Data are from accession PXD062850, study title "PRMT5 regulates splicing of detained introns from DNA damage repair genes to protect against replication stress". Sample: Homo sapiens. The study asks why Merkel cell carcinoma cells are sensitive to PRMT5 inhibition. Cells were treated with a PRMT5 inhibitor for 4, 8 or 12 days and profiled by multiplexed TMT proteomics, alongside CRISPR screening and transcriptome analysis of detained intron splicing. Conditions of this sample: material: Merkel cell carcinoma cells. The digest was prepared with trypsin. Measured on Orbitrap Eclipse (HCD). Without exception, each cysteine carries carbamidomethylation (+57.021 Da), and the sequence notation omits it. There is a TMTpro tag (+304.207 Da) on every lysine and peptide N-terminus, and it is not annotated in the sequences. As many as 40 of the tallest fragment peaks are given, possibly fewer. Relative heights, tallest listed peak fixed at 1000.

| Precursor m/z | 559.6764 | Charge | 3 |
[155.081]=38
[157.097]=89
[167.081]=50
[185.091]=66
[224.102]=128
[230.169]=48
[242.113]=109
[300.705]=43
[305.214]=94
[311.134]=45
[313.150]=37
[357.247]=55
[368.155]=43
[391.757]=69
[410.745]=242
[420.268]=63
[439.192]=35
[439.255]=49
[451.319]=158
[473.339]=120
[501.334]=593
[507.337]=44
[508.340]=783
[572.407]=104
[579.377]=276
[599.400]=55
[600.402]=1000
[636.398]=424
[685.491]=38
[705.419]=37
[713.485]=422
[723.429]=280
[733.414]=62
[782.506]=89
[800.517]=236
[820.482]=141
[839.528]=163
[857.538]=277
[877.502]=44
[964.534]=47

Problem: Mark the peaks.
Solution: y1 (451.319); y2 (508.340); y3 (579.377); y4 (636.398); y5 (723.429); y6 (820.482); y6(2+) (410.745); y7 (877.502); y7(2+) (439.255); y8 (964.534); b2 (501.334); b3 (600.402); b4 (713.485); b5 (800.517); b6 (857.538); y5-H2O (705.419); b5-H2O (782.506); b6-H2O (839.528); a2 (473.339); a3 (572.407); a4 (685.491); int(GP) (155.081); int(PS-CO) (157.097); int(PS-H2O) (167.081); int(PS) (185.091); int(SGP-H2O) (224.102); int(SGP) (242.113); int(PSGA) (313.150); whole tag (305.214)

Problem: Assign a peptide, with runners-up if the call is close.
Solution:
1. PVVLSGPSGAGK (99%)

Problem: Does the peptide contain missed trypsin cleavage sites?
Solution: No missed sites.

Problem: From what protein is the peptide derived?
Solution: Guanylate kinase (GUK1, Q16774), residues 6 to 17.

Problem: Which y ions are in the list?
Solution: y1, y2, y3, y4, y5, y6, y7 and y8.